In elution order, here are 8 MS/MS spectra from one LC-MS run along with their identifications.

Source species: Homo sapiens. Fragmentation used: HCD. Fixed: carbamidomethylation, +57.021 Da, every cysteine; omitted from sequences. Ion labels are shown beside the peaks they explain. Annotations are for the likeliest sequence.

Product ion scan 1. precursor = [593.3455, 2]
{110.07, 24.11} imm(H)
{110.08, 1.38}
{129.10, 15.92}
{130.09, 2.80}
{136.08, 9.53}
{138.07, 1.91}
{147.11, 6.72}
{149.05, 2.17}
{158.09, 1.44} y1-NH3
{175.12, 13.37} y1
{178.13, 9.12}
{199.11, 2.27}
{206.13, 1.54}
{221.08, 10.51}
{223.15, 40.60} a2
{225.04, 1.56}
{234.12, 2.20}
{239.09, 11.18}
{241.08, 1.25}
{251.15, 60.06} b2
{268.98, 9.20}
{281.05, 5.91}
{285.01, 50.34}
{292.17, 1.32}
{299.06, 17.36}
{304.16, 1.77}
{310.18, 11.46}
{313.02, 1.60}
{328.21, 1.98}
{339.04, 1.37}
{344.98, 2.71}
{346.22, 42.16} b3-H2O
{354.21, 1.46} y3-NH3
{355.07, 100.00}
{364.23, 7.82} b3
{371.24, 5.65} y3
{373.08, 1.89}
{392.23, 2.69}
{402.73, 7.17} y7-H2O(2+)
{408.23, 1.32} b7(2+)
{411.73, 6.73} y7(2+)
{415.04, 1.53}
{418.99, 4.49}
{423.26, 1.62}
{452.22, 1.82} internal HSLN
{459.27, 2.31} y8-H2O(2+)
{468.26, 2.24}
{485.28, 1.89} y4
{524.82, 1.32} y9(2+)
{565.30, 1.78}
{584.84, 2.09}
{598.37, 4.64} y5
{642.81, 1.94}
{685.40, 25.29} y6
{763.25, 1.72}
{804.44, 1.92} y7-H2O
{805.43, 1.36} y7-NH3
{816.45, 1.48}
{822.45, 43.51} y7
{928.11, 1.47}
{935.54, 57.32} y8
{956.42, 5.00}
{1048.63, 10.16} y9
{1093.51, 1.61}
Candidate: HLIHSLNPVR
Match probability: 0.99
Mods: none | Calculated mass: 1184.6778 Da

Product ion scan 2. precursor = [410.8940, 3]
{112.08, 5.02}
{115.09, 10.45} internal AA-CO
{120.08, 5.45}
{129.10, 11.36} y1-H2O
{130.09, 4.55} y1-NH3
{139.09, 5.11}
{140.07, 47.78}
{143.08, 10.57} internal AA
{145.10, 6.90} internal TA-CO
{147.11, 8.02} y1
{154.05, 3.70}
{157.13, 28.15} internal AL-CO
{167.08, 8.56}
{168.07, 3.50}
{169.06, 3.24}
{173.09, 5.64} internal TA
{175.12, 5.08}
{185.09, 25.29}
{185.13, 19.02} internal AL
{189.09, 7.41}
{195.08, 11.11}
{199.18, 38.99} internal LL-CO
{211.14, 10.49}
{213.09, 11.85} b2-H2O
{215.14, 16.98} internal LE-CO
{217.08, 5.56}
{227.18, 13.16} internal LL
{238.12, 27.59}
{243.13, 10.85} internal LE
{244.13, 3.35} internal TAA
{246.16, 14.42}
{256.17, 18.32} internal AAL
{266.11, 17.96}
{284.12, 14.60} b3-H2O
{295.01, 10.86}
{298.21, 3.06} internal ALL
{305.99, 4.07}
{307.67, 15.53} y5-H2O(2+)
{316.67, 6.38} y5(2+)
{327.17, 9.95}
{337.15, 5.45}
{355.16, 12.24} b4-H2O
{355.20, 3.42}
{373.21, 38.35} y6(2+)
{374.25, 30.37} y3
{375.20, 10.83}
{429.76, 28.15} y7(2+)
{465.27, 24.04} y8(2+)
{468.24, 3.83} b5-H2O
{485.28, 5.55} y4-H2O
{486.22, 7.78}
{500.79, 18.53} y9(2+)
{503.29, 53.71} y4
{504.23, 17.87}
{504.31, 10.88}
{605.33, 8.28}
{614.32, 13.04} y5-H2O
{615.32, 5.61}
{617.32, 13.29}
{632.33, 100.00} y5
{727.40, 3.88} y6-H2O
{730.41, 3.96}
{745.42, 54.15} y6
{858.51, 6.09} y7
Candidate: ETAALLEEARK
Match probability: 0.99
Mods: none | Calculated mass: 1229.6616 Da

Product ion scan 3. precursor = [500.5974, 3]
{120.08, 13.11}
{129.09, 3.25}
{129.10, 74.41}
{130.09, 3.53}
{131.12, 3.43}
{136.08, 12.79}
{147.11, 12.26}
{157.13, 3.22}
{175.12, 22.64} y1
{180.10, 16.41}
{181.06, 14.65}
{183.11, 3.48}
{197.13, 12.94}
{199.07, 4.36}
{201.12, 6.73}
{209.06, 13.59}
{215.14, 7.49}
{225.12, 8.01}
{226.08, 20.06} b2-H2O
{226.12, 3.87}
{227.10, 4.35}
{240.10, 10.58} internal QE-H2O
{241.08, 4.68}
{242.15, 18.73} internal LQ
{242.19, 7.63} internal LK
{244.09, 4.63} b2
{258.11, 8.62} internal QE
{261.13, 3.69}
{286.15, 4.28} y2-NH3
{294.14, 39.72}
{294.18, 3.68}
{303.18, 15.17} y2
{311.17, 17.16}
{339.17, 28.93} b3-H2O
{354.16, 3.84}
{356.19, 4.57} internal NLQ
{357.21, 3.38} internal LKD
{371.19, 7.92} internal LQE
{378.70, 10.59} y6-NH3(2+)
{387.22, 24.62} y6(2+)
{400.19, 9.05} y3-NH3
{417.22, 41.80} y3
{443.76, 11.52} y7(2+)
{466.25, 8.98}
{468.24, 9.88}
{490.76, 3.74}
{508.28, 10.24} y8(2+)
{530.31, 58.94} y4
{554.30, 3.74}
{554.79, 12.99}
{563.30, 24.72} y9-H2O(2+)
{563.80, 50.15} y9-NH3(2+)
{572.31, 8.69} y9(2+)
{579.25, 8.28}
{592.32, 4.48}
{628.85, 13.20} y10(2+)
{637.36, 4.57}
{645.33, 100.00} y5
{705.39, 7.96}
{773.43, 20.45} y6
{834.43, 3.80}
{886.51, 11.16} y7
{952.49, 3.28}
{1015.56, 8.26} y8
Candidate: ENLQELKDLNQR
Match probability: 0.99
Mods: none | Calculated mass: 1498.7740 Da

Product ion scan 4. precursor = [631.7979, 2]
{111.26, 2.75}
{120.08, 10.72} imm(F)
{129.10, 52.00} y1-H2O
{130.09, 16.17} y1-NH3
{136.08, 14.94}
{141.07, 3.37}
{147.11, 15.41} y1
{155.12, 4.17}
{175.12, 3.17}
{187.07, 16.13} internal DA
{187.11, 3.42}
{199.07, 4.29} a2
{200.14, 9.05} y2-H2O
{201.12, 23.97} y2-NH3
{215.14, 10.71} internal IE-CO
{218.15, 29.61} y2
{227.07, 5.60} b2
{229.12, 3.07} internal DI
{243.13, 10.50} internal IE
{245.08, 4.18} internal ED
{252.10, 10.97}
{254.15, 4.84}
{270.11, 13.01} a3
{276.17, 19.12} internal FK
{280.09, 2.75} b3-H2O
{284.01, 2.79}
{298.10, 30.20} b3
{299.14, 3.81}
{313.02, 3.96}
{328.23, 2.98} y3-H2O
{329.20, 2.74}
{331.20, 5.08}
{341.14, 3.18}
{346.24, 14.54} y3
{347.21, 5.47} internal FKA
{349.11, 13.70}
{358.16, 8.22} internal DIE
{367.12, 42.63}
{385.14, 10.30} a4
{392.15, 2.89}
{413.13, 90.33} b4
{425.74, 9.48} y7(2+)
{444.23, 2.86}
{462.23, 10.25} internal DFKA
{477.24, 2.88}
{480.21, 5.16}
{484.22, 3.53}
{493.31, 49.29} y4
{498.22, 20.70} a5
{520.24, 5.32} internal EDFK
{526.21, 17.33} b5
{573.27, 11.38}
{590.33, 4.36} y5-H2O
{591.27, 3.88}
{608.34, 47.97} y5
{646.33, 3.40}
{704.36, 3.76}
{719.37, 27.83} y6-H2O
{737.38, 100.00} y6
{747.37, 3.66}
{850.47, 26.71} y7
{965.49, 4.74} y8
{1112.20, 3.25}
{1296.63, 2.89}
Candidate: [-17.0265]-QDADIEDFKAK
Match probability: 0.99
Mods: cyclisation to pyroglutamate on the N-terminus | Calculated mass: 1261.5826 Da

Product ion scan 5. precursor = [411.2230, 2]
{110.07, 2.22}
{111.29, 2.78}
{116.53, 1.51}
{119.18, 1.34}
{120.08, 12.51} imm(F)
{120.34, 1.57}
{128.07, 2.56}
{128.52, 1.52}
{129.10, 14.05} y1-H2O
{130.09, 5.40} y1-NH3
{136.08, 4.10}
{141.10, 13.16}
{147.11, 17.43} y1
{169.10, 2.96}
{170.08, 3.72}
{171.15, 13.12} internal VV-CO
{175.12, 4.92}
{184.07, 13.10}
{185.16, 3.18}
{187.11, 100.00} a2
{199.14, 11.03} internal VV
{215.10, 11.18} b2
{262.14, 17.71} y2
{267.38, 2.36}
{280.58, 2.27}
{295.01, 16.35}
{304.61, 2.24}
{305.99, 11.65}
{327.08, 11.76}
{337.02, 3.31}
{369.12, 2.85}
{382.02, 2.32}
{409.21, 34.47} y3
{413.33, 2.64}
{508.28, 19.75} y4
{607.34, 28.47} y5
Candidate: N[+0.9840]VVVFDK
Match probability: 0.99
Mods: deamidation on N1 | Calculated mass: 820.4331 Da

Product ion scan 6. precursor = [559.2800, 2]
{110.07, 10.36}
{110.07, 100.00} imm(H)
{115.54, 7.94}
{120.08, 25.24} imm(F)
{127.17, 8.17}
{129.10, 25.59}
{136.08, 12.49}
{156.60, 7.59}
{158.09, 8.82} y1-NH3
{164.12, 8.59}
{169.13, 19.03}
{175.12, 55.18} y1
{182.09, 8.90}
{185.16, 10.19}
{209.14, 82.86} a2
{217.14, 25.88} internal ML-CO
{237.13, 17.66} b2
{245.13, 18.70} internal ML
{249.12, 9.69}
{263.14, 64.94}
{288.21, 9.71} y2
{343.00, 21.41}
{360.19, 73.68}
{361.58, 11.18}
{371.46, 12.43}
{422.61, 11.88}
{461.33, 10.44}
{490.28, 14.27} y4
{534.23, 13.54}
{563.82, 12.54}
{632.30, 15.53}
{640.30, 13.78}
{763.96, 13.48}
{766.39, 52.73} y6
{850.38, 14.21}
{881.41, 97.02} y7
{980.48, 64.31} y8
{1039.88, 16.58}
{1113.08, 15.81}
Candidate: HVDFEAMLR
Match probability: 0.90
Mods: none | Calculated mass: 1116.5386 Da

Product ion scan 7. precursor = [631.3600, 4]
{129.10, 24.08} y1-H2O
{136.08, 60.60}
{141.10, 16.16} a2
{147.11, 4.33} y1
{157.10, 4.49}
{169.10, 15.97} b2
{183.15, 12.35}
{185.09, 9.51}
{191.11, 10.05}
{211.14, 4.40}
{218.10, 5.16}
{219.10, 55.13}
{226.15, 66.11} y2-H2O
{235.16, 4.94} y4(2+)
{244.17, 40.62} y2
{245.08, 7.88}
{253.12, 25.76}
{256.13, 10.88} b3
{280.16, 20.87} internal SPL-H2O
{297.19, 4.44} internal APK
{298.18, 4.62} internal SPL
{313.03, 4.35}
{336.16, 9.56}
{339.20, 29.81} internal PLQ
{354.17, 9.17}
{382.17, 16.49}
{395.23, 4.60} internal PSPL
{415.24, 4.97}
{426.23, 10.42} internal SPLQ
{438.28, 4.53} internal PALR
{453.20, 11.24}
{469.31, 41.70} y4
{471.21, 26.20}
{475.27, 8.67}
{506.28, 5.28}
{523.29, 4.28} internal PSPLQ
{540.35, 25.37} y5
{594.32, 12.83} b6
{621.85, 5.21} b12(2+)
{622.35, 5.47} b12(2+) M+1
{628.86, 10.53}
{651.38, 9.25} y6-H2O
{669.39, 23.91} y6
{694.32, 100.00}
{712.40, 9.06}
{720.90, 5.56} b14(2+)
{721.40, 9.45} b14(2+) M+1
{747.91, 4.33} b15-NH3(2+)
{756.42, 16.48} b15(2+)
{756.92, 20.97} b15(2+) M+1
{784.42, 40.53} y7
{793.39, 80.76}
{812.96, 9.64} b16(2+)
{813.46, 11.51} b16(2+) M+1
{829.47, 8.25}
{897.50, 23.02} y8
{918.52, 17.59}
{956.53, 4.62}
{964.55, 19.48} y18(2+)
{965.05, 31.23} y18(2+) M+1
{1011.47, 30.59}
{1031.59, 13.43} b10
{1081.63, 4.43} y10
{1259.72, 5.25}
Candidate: APSPLQPALRPNPTAILDEAPKPK selected as M+1
Match probability: 0.90
Mods: none | Calculated mass: 2520.4064 Da

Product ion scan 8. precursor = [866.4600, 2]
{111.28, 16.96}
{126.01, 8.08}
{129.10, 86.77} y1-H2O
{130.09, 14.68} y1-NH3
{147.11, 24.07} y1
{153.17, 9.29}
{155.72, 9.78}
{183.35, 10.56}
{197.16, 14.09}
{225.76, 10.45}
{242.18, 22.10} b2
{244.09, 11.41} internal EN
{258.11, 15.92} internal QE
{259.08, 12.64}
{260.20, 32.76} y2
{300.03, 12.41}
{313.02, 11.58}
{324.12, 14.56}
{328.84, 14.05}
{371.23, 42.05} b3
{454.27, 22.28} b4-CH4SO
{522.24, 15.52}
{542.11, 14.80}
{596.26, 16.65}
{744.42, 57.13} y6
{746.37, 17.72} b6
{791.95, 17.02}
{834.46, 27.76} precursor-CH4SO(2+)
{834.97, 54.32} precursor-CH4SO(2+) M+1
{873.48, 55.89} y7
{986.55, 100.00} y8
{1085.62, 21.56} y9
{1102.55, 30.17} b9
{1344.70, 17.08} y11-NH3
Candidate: KLEM[+15.9949]EVLENLQELK
Match probability: 0.99
Mods: oxidation on M4 | Calculated mass: 1730.9124 Da